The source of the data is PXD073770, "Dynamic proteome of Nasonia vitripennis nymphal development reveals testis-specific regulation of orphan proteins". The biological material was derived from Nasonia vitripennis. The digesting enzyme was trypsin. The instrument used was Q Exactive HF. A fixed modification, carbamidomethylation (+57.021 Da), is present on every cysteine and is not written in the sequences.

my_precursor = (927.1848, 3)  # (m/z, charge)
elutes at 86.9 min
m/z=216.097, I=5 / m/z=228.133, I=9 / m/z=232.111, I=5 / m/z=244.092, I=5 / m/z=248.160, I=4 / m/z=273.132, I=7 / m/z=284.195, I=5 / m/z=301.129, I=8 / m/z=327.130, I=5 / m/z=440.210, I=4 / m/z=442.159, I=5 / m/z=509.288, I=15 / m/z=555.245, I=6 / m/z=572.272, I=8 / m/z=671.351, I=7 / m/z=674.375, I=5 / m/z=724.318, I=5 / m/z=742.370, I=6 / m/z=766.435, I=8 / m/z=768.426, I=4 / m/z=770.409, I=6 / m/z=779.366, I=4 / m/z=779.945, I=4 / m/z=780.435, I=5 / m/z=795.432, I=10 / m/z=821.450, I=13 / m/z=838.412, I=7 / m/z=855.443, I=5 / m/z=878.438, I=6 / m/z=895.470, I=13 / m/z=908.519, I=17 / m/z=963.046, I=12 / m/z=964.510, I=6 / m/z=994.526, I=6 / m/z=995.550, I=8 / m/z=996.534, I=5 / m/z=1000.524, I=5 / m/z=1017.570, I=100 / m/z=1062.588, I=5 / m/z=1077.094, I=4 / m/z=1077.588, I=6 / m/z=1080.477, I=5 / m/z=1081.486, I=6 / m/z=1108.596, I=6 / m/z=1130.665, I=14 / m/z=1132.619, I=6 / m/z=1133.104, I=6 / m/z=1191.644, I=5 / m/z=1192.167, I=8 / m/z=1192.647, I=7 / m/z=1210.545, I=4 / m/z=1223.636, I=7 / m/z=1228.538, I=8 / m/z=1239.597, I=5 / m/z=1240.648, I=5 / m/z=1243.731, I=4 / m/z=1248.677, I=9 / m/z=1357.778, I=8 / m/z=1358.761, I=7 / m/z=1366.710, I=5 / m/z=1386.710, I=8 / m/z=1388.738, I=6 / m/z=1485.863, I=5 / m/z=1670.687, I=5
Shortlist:
* GIINTQDLPDNLKNLLPVFNNVVTK: 0.99
Share of listed intensity explained: 50%; Bonds covered: 13 of 24; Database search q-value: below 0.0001; Measured neutral mass: 2778.533 Da
Ion assignments: int. NT = 216.10; int. IN = 228.13; int. QD = 244.09; y2 = 248.16; b3 = 284.20; int. PDN = 327.13; int. LPDN = 440.21; y9++ = 509.29; int. PVFNNV = 671.35; y6 = 674.38; b7 = 742.37; y7 = 821.45; b8 = 855.44; y17++ = 963.05; y9 = 1017.57; y19++ = 1077.09; y19++ M+1 = 1077.59; y10 = 1130.67; y20-NH3++ = 1132.62; y21++ = 1191.64; y11 = 1243.73; y22++ = 1248.68; y12 = 1357.78; y13 = 1485.86